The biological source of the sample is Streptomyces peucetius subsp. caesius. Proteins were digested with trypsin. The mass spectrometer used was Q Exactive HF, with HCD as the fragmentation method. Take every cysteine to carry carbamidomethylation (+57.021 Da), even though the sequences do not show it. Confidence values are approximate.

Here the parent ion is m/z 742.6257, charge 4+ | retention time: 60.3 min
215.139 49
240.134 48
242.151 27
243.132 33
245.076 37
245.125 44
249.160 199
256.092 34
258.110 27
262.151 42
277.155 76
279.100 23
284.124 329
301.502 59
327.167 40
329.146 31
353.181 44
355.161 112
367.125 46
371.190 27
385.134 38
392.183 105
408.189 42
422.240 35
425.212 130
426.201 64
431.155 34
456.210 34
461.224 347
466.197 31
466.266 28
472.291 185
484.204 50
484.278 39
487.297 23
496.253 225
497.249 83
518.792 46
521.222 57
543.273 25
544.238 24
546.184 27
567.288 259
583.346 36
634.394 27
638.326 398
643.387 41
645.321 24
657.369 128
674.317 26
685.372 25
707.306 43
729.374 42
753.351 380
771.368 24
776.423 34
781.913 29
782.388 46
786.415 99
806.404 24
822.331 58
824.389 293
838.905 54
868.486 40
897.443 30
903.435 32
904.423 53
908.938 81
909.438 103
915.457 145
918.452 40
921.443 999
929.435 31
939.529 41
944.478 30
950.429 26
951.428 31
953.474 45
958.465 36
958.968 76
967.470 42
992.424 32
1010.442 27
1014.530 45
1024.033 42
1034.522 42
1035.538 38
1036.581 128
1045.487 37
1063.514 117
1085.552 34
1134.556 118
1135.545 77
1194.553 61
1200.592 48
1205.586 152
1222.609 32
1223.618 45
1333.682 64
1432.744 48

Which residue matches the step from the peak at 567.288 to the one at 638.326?
The interval measures 71.038 and matches alanine (A), residue mass 71.037.

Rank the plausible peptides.
- LYDEWDKLAAKVEDGTVLPADAAAYSR	0.99

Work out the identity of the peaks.
245.08: int. DE, 245.13: y2-NH3, 249.16: a2, 258.11: int. ADA, 262.15: y2, 277.16: b2, 279.10: int. YD, 284.12: int. PAD, 329.15: int. ADAA, 355.16: int. PADA, 392.18: b3, 408.19: y3-NH3, 425.21: y3, 426.20: int. PADAA, 431.16: int. DEW, 461.22: y9 2+, 496.25: y4, 521.22: b4, 546.18: int. DEWD, 567.29: y5, 638.33: y6, 645.32: b17 3+, 707.31: b5, 753.35: y7, 822.33: b6, 824.39: y8, 838.91: b14 2+, 903.44: y9-H2O, 904.42: y9-NH3, 908.94: b16-H2O 2+, 909.44: b16-NH3 2+, 921.44: y9, 944.48: y19-NH3 2+, 950.43: b7, 951.43: b7 13C, 958.47: b17-H2O 2+, 958.97: b17-NH3 2+, 967.47: b17 2+, 1024.03: b18 2+, 1034.52: y10, 1045.49: b8-H2O, 1063.51: b8, 1134.56: b9, 1205.59: b10, 1333.68: b11, 1432.74: b12

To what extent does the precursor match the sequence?
Using the theoretical m/z of 742.6238, one obtains an error of +2.5 ppm.

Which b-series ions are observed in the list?
b2, b3, b4, b5, b6, b7, b8, b9, b10, b11, b12, b14, b17 and b18.